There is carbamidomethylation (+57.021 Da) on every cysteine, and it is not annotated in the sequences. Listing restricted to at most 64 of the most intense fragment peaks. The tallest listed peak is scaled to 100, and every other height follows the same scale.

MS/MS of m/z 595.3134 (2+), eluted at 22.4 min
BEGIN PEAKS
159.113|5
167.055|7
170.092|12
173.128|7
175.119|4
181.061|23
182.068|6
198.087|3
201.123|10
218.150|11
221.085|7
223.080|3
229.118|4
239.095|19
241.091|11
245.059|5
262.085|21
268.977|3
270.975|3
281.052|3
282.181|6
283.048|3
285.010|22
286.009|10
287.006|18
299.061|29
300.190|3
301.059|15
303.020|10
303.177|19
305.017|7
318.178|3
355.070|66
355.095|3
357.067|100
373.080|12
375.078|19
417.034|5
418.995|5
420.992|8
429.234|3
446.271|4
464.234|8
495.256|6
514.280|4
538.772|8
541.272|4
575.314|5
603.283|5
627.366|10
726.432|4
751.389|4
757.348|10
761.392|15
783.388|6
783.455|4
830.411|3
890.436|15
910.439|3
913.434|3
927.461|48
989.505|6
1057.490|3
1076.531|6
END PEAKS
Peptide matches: {"ISVEWEKNGK": "good, 90%"}
Modifications: none
Calculated monoisotopic mass: 1188.6139 Da
Error: -1.4 ppm
Intensity explained: 14%
Annotation:
173.13 a2
201.12 b2
282.18 b3-H2O
300.19 b3
318.18 y3
429.23 b4
446.27 y4
495.26 y8++
538.77 y9++
575.31 y5
761.39 y6
890.44 y7
989.51 y8
1076.53 y9

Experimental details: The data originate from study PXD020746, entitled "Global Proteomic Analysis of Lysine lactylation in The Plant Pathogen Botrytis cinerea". Experimental condition: organism: Botrytis cinerea; strain: B05.10; material: mycelium; genotype: wild type; medium: YEPD; extract: anti-lactyllysine enriched tryptic peptides. Proteolytic enzyme: trypsin. Instrument: Q Exactive HF, HCD.